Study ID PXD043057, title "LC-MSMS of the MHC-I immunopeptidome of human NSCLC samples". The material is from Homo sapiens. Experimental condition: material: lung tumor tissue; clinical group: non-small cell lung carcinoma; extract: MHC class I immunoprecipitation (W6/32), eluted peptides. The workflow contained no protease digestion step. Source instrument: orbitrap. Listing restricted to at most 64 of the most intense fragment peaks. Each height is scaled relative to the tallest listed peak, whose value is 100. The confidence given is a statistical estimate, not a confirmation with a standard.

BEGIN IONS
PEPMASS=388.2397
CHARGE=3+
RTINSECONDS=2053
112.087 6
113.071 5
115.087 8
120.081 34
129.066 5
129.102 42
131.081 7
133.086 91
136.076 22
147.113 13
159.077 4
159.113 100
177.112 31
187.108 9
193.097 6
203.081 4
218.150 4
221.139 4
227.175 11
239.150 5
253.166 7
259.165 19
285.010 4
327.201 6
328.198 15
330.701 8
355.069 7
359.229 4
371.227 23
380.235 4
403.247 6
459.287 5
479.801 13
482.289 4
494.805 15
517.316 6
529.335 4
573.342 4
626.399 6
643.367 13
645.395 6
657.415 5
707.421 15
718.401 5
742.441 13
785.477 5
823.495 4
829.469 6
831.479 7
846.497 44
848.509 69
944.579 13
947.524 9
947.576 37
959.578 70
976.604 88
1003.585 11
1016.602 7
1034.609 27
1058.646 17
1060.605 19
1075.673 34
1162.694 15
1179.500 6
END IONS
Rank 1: SVLRSFRVAK
Assignment confidence: 99%
Calculated mass: 1161.6982 Da
Precursor error: -0.8 ppm
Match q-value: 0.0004
Protein match: WD repeat-containing protein 82 (WDR82, Q6UXN9)
Assignments:
* 112.087 = immonium R-NH3
* 120.081 = immonium F
* 129.102 = y1-H2O
* 147.113 = y1
* 159.113 = y3++
* 187.108 = b2
* 218.150 = y2
* 359.229 = y9+++
* 403.247 = internal FRV
* 479.801 = y8-H2O++
* 529.335 = y9-H2O++
* 707.421 = y6
* 829.469 = b7-NH3
* 846.497 = b7
* 959.578 = y8-NH3
* 976.604 = y8
* 1016.602 = b9
* 1058.646 = y9-NH3
* 1075.673 = y9